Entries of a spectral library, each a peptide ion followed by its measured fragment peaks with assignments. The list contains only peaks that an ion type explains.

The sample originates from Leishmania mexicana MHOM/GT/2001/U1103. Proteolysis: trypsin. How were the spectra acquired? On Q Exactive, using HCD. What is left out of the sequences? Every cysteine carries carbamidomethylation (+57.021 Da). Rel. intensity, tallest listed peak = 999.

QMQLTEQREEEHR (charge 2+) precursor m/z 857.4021
232.112 / 121 [a2]
242.095 / 85 [b2-H2O]
243.079 / 101 [b2-NH3]
260.107 / 274 [b2]
295.150 / 68 [y2-NH3]
312.177 / 999 [y2]
370.157 / 100 [b3-H2O]
371.137 / 402 [b3-NH3]
388.163 / 251 [b3]
441.218 / 186 [y3]
570.266 / 123 [y4]
699.304 / 72 [y5]
848.408 / 62 [p-H2O^2+]
848.893 / 488 [p-NH3^2+]
966.442 / 96 [y7-NH3]
1196.531 / 352 [y9-NH3]
1309.612 / 105 [y10-NH3]
1385.610 / 194 [b11-NH3]
1402.614 / 435 [b11]
1437.676 / 124 [y11-NH3]
1539.669 / 219 [b12]
Posterior probability: 99%

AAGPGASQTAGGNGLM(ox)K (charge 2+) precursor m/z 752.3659
200.103 / 108 [b3]
212.103 / 703 [GPG internal]
216.098 / 94 [GAS internal]
226.118 / 532 [AGP internal]
230.149 / 485 [y2-CH4SO]
283.139 / 624 [AGPG internal]
285.155 / 79 [NGL internal]
294.148 / 678 [y2]
297.154 / 127 [b4]
326.182 / 327 [a5]
336.166 / 222 [b5-H2O]
342.176 / 87 [GNGL internal]
354.178 / 716 [b5]
397.220 / 145 [a6]
400.256 / 137 [y4-CH4SO]
407.200 / 145 [b6-H2O]
425.214 / 379 [b6]
441.212 / 142 [PGASQ internal]
464.255 / 275 [y4]
494.231 / 75 [b7-H2O]
578.296 / 82 [y5]
595.287 / 121 [y13-H2O^2+]
620.813 / 108 [y14-CH4SO^2+]
628.341 / 744 [y7-CH4SO]
635.318 / 346 [y6]
643.813 / 77 [y14-H2O^2+]
652.813 / 140 [y14^2+]
692.337 / 628 [y7]
699.379 / 780 [y8-CH4SO]
763.373 / 551 [y8]
800.425 / 855 [y9-CH4SO]
864.425 / 676 [y9]
928.487 / 376 [y10-CH4SO]
975.460 / 93 [y10-NH3]
992.483 / 149 [y10]
1015.516 / 999 [y11-CH4SO]
1079.515 / 722 [y11]
1086.548 / 284 [y12-CH4SO]
1143.582 / 455 [y13-CH4SO]
1150.549 / 95 [y12]
Posterior probability: 99%

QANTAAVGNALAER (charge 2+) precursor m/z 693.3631
182.092 / 211 [b2-H2O]
183.076 / 46 [b2-NH3]
200.103 / 89 [b2]
226.118 / 111 [TAA-H2O internal]
243.109 / 80 [GNA internal]
244.129 / 70 [TAA internal]
287.134 / 83 [y2-NH3]
296.135 / 80 [b3-H2O]
297.120 / 199 [b3-NH3]
314.144 / 110 [b3]
358.172 / 107 [y3-NH3]
375.200 / 72 [y3]
397.187 / 75 [b4-H2O]
398.166 / 255 [b4-NH3]
469.207 / 87 [b5-NH3]
539.255 / 71 [b6-H2O]
559.324 / 60 [y5]
730.385 / 999 [y7]
809.380 / 68 [b9-H2O]
829.452 / 758 [y8]
900.490 / 912 [y9]
971.532 / 566 [y10]
1072.586 / 349 [y11]
1186.629 / 369 [y12]
Posterior probability: 99%

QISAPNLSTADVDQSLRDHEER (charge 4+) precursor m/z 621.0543
184.108 / 117 [PN-CO internal]
189.087 / 86 [ST internal]
200.139 / 80 [NL-CO internal]
201.123 / 72 [IS internal]
212.103 / 842 [PN internal]
214.155 / 410 [a2]
224.139 / 112 [b2-H2O]
225.123 / 124 [b2-NH3]
228.134 / 101 [NL internal]
242.150 / 157 [b2]
288.118 / 104 [TAD internal]
304.161 / 747 [y2]
311.171 / 166 [b3-H2O]
312.154 / 245 [b3-NH3]
325.186 / 240 [PNL internal]
382.209 / 575 [b4-H2O]
400.219 / 206 [b4]
433.202 / 93 [y3]
570.263 / 999 [y4]
576.282 / 143 [y9-H2O^2+]
576.777 / 178 [y9-NH3^2+]
585.287 / 735 [y9^2+]
593.305 / 678 [b6-H2O]
611.314 / 420 [b6]
642.801 / 222 [y10^2+]
683.325 / 97 [y11-H2O^2+]
685.288 / 183 [y5]
692.334 / 612 [y11^2+]
741.330 / 86 [y12-NH3^2+]
749.847 / 506 [y12^2+]
776.853 / 72 [y13-NH3^2+]
785.366 / 478 [y13^2+]
824.362 / 90 [y6-NH3]
827.377 / 104 [y14-NH3^2+]
835.891 / 473 [y14^2+]
870.402 / 112 [y15-H2O^2+]
879.407 / 466 [y15^2+]
935.948 / 146 [y16^2+]
992.972 / 105 [y17^2+]
1024.485 / 138 [y8-NH3]
1152.547 / 81 [y9-NH3]
1267.572 / 111 [y10-NH3]
Posterior probability: 99%